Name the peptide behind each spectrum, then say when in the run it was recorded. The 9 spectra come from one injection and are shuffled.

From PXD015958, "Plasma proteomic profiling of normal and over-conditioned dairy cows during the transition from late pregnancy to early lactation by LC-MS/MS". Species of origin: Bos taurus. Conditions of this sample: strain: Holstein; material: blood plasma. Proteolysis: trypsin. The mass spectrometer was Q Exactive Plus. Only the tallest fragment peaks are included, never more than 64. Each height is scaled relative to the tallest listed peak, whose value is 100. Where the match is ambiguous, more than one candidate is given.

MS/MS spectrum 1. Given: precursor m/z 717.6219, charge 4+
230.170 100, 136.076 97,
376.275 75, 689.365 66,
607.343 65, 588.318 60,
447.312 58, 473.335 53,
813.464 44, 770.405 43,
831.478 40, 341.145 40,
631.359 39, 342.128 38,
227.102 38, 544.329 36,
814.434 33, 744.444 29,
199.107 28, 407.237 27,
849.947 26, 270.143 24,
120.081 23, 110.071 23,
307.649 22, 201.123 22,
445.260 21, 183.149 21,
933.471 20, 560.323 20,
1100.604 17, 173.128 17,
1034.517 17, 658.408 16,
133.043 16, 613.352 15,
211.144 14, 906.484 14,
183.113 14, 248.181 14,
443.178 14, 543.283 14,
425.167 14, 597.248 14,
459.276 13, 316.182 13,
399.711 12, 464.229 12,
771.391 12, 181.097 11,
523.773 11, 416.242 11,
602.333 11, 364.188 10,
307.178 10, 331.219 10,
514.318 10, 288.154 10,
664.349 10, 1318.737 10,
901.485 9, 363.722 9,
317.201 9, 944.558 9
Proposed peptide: (+229.16)-SQVSLSVSSVTLEDTATYYC(+57.02)AK(+229.16) - very strong
Ion assignments:
mz,ion
230.170,whole tag
136.076,imm Y
376.275,y1
607.343,y3
447.312,y2
813.464,b6-H2O
770.405,y4
831.478,b6
631.359,b4
544.329,b3
744.444,b5
270.143,int(SLS-H2O)
445.260,b2
933.471,y5
1034.517,y6
133.043,imm C(cam)
613.352,b4-H2O
288.154,int(SLS)
317.201,b1
RT: 82.5 min

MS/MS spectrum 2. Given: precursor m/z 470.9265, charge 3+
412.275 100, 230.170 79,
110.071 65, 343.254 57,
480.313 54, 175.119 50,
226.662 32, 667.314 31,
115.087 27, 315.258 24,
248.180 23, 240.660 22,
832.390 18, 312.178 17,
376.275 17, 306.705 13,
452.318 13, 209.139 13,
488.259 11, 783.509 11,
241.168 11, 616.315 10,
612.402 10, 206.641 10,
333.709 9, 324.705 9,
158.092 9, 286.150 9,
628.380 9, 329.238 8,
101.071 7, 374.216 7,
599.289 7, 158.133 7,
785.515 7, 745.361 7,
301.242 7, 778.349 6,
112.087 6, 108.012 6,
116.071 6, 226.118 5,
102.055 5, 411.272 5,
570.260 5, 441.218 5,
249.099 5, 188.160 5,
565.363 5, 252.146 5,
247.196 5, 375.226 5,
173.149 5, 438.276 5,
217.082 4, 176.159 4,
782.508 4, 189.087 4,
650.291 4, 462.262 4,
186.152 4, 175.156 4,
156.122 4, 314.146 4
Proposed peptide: (+229.16)-LHVSEQNAQR - very strong
Ion assignments:
mz,ion
230.170,whole tag
110.071,imm H
343.254,b1
480.313,b2
175.119,y1
315.258,a1
240.660,b2^2
832.390,y7
452.318,a2
488.259,y4
616.315,y5
333.709,b4^2
324.705,b4-H2O^2
158.092,y1-NH3
286.150,y2-NH3
101.071,imm Q
374.216,y3
599.289,y5-NH3
745.361,y6
112.087,imm R-NH3
102.055,imm E
217.082,int(SE)
189.087,int(SE-CO)
462.262,b6^2
314.146,int(QNA)
RT: 34.9 min

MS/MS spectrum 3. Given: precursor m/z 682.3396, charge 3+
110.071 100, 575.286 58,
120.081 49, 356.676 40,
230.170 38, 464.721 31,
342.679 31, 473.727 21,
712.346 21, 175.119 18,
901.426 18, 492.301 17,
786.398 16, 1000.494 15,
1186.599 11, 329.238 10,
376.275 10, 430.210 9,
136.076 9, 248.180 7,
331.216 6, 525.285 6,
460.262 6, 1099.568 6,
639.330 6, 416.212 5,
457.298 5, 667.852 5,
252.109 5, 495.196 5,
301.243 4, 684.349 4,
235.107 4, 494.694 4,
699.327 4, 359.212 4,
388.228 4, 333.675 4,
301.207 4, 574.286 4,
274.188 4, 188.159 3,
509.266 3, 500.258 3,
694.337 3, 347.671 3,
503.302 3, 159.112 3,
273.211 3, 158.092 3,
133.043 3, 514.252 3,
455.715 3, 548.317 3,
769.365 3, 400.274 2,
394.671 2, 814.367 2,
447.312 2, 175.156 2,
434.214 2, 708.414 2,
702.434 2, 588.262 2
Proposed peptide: (+229.16)-TEDHFSVVDFNHNVR - very strong
Ion assignments:
mz,ion
110.071,imm H
575.286,b3
120.081,imm F
356.676,b4^2
230.170,whole tag
464.721,b6-H2O^2
473.727,b6^2
712.346,b4
175.119,y1
901.426,y7
786.398,y6
1000.494,y8
1186.599,y10
430.210,b5^2
331.216,b1
525.285,y4
460.262,b2
1099.568,y9
639.330,y5
252.109,int(NH)
684.349,a4
235.107,int(FS)
388.228,y3
274.188,y2
694.337,b4-H2O
347.671,b4-H2O^2
158.092,y1-NH3
514.252,b7-H2O^2
769.365,y6-NH3
RT: 58.9 min

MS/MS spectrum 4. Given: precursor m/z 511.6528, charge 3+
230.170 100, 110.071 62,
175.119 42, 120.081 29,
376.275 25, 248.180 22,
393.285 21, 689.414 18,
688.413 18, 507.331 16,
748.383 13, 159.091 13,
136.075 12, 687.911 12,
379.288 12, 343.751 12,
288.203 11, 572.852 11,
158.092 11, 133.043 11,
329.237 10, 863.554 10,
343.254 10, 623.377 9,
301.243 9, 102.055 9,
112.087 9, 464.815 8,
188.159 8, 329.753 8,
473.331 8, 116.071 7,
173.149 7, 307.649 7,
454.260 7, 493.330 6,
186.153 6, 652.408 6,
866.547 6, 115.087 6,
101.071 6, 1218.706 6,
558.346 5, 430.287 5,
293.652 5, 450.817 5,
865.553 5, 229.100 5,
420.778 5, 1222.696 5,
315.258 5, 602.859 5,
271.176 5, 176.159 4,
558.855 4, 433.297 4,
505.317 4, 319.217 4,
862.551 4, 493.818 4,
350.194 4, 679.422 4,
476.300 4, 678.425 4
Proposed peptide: (+229.16)-VK(+229.16)VPMMTLR - very strong
Ion assignments:
mz,ion
230.170,whole tag
175.119,y1
393.285,b3^2
507.331,b5^2
748.383,y6
343.751,b2^2
288.203,y2
572.852,b6^2
158.092,y1-NH3
329.237,b1
623.377,b7^2
301.243,a1
112.087,imm R-NH3
602.859,y8^2
271.176,y2-NH3
433.297,b4-NH3^2
RT: 68.7 min

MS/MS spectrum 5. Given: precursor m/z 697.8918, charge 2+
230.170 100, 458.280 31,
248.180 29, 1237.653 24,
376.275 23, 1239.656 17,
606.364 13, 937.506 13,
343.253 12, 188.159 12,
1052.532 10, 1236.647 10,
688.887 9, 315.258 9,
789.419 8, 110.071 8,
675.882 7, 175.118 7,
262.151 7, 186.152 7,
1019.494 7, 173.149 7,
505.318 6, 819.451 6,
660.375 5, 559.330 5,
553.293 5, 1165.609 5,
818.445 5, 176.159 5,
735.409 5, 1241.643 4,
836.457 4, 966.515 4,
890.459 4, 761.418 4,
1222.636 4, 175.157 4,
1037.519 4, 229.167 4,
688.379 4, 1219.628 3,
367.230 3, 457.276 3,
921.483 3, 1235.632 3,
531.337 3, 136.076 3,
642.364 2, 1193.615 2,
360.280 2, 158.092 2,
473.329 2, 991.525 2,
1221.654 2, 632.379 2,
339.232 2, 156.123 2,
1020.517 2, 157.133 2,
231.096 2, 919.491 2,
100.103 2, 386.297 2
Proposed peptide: (+229.16)-LDTTETEK(+229.16) - very strong
Ion assignments:
mz,ion
230.170,whole tag
458.280,b2
376.275,y1
606.364,y3
937.506,y6
343.253,b1
1052.532,y7
688.887,p-H2O^2
315.258,a1
789.419,b5
505.318,y2
660.375,b4
559.330,b3
818.445,y5-H2O
735.409,y4
836.457,y5
890.459,b6
761.418,a5
531.337,a3
642.364,b4-H2O
632.379,a4
919.491,y6-H2O
RT: 52.3 min

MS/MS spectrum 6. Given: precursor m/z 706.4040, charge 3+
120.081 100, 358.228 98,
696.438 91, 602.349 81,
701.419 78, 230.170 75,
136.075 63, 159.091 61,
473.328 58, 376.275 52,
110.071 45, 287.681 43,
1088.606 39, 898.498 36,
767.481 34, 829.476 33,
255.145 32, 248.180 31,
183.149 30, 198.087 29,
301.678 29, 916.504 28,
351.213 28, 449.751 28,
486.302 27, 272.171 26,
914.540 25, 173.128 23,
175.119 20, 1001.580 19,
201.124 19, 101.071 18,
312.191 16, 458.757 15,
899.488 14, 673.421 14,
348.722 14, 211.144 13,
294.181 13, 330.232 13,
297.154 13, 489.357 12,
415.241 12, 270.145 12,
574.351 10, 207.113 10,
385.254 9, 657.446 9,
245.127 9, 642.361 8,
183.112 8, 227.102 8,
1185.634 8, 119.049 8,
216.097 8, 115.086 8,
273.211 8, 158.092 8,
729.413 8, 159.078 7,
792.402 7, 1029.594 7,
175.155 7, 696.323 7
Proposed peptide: (+229.16)-QPFVQSLSSFAPITLPR - very strong
Ion assignments:
mz,ion
120.081,imm F
358.228,b1
696.438,y6
602.349,b3
701.419,b4
230.170,whole tag
1088.606,y10
898.498,b6-H2O
767.481,y7
829.476,b5
255.145,y2-NH3
183.149,int(PI-CO)
198.087,int(QS-H2O)
916.504,b6
486.302,y4
272.171,y2
914.540,y8
173.128,int(SL-CO)
175.119,y1
1001.580,y9
201.124,int(SL)
101.071,imm Q
312.191,int(PIT)
899.488,b6-NH3
673.421,a4
348.722,y6^2
211.144,int(PI)
294.181,int(PIT-H2O)
330.232,a1
574.351,a3
385.254,y3
245.127,int(PF)
183.112,int(SL-H2O)
1185.634,b9-H2O
216.097,int(QS)
158.092,y1-NH3
1029.594,b7
RT: 97.9 min

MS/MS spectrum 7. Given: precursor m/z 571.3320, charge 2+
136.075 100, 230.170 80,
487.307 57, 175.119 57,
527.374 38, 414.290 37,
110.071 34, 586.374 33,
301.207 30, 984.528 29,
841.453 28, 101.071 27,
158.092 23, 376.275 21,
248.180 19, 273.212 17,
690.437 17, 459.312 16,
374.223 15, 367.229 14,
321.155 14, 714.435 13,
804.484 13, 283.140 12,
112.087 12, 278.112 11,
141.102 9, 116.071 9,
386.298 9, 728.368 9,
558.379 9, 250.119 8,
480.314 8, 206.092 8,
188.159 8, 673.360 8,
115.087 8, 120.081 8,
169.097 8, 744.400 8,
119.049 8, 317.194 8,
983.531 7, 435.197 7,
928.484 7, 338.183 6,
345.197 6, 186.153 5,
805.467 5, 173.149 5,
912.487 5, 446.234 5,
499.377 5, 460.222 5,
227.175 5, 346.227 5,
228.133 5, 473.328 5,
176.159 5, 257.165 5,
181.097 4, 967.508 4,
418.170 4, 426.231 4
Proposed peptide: (+229.16)-AILYNYR - very strong
Ion assignments:
mz,ion
136.075,imm Y
230.170,whole tag
175.119,y1
527.374,b3
414.290,b2
301.207,b1
841.453,y6
158.092,y1-NH3
273.212,a1
690.437,b4
321.155,y2-NH3
804.484,b5
112.087,imm R-NH3
278.112,int(YN)
386.298,a2
728.368,y5
250.119,int(YN-CO)
435.197,y3-NH3
338.183,y2
499.377,a3
227.175,int(IL)
Another precursor seems to contribute: (+229.16)-GSLVQASPANLEAAR [z=3] - y3 317.194, b2 374.223, y4 446.234, b3 487.307, b4 586.374, y6 673.360, b5 714.435, y7 744.400, y9 928.484
RT: 63.7 min

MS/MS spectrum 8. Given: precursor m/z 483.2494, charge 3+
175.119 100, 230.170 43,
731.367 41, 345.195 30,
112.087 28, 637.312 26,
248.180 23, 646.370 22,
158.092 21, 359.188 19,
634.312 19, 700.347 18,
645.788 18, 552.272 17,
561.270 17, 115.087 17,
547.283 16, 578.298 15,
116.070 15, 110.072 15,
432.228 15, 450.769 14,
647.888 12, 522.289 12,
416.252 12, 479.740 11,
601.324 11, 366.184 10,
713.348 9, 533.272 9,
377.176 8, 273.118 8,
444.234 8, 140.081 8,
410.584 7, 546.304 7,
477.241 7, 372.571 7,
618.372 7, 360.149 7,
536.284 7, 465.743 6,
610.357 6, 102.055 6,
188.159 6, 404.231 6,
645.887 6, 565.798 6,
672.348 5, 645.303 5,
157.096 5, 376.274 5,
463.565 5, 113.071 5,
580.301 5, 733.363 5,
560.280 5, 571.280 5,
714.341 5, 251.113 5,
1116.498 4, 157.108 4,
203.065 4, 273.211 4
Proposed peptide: (+229.16)-DSERPSGISDR - very strong
Ion assignments:
mz,ion
175.119,y1
230.170,whole tag
731.367,y7
345.195,b1
112.087,imm R-NH3
637.312,b10^2
158.092,y1-NH3
359.188,b4^2
634.312,y6
700.347,b4-NH3
552.272,y10^2
561.270,b3
547.283,y5
432.228,b2
479.740,b7^2
366.184,y7^2
713.348,y7-H2O
533.272,a3
377.176,y3
273.118,y2-NH3
444.234,y8^2
477.241,p-H2O^3
360.149,y3-NH3
536.284,b8^2
102.055,imm E
404.231,a2
571.280,b9-NH3^2
714.341,y7-NH3
157.108,y1-H2O
203.065,int(SD)
RT: 31.9 min

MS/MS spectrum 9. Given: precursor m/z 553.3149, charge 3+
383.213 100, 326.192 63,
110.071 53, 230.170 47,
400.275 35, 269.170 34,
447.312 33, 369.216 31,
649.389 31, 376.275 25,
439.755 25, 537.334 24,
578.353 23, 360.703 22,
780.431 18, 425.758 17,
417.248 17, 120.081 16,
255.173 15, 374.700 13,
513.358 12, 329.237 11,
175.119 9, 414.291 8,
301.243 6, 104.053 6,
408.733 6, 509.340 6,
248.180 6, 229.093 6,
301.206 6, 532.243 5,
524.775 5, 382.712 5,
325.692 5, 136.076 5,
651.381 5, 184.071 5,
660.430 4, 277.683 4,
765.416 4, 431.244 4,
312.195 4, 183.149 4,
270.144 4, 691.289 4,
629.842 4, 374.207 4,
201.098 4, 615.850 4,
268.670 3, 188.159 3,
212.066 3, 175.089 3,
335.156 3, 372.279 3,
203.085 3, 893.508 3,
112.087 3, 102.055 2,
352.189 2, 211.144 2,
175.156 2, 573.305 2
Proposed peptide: (+229.16)-VAHNNLMAMAK(+229.16) - very strong
Ion assignments:
mz,ion
383.213,b5^2
326.192,b4^2
110.071,imm H
230.170,whole tag
400.275,b2
269.170,b3^2
447.312,y2
649.389,y4
376.275,y1
439.755,b6^2
537.334,b3
578.353,y3
780.431,y5
374.700,b5-NH3^2
329.237,b1
301.243,a1
104.053,imm M
509.340,a3
229.093,int(NN)
651.381,b4
765.416,b5
431.244,b6-NH3^2
374.207,b5-H2O^2
201.098,int(NN-CO)
175.089,int(MA-CO)
372.279,a2
203.085,int(MA)
893.508,y6
RT: 58.1 min